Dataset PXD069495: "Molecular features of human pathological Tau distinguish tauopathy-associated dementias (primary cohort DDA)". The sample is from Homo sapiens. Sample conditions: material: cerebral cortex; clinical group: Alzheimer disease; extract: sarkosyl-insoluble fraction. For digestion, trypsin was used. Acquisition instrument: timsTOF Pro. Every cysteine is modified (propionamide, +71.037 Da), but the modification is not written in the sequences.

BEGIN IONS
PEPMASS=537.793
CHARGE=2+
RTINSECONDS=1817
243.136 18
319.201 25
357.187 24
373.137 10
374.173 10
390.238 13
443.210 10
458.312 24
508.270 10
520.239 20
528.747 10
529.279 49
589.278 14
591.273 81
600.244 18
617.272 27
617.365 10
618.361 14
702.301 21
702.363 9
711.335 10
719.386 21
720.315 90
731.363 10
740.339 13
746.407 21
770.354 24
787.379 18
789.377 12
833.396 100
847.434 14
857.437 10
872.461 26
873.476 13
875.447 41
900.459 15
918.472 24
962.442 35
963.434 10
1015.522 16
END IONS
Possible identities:
1) RAEMELGLR - 99%
PTMs: none | Calculated mass: 1073.5652 Da | Explained intensity: 31% | Bond coverage: 6 of 8 | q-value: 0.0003 | Neutral mass: 1073.571 Da | Cleavage: one end was not made by the enzyme | Residues the ladder does not order: M4-E5, L6-G7
Assignments: 529.28 -> parent-NH3^2+ | 617.27 -> b5 | 872.46 -> a8 | 357.19 -> b3 | 458.31 -> y4 | 770.35 -> b7-NH3 | 918.47 -> y8 | 600.24 -> b5-NH3 | 787.38 -> b7 | 900.46 -> b8 | 589.28 -> a5 | 847.43 -> y7 | 374.17 -> int. MEL